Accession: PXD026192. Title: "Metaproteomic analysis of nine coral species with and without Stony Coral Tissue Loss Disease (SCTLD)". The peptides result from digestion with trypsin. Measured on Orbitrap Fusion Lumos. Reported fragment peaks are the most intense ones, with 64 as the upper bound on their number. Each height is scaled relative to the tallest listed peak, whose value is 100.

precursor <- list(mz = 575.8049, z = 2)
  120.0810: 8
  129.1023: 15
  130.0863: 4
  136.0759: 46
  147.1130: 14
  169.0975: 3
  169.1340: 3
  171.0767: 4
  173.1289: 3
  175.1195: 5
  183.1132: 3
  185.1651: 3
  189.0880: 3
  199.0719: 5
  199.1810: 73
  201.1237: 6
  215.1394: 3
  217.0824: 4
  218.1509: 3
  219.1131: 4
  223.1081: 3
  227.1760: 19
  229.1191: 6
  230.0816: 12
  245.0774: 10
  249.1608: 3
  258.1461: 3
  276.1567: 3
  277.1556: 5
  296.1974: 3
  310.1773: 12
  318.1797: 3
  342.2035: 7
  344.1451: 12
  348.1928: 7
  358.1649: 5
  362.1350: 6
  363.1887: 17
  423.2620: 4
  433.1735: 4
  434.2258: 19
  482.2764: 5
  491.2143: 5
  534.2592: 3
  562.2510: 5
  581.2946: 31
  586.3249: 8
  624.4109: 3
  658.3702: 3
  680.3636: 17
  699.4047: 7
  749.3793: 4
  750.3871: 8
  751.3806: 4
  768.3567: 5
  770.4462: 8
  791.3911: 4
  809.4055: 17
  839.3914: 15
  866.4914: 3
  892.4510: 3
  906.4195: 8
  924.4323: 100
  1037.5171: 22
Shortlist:
- LLDEVFASEK, 0.99
Chemical formula: C52H83N11O18
Theoretical neutral mass: 1149.5918 Da
Cleavages seen: 9 of 9
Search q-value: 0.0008
Fragment ions:
y1 147.1130
y2 276.1567
y3 363.1887
y4 434.2258
y5 581.2946
y6 680.3636
y7 809.4055
y8 924.4323
y9 1037.5171
b2 227.1760
b3 342.2035
y1-H2O 129.1023
y1-NH3 130.0863
y2-H2O 258.1461
y7-H2O 791.3911
y8-H2O 906.4195
a2 199.1810
int. SE-CO 189.0880
int. SE-H2O 199.0719
int. LD-CO 201.1237
int. SE 217.0824
int. FA 219.1131
int. LD 229.1191
int. DE 245.0774
int. VFA 318.1797
int. DEV 344.1451
int. LDE 358.1649
int. DEVF 491.2143
imm F 120.0810